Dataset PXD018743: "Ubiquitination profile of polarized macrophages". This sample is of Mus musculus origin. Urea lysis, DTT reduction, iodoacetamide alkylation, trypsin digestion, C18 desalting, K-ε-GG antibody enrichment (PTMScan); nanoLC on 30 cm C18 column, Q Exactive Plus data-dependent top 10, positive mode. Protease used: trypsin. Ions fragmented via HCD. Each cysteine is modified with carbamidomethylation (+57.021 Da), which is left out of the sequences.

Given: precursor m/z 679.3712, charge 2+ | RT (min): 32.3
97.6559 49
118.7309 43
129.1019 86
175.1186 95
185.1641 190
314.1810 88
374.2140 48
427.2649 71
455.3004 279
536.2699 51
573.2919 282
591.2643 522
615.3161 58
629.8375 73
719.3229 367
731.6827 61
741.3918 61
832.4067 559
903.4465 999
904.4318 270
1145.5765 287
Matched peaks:
* 175.1186 = y1 +R
* 374.2140 = y3 +AQ
* 591.2643 = y5 +GC
* 719.3229 = y6 +Q
* 832.4067 = y7 +L
* 903.4465 = y8 +A
* 1145.5765 = y9 +K[GG]
* 573.2919 = y9^2
* 629.8375 = y10^2 +L
* 455.3004 = b3 +VLK[GG]
* 185.1641 = a2
* 314.1810 = internal-K[GG]A
* 427.2649 = internal-LK[GG]A
Call: VLK[GG]ALQGCAQR
Confidence: 0.99
Theoretical neutral mass: 1356.7296 Da | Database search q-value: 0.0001 | Protein match: E3 ubiquitin-protein ligase MIB2 (Mib2, Q8R516) | Protein's organism: Mus musculus | Observed mass: 1356.728 Da | Order taken from the database: G7-C8, A9-Q10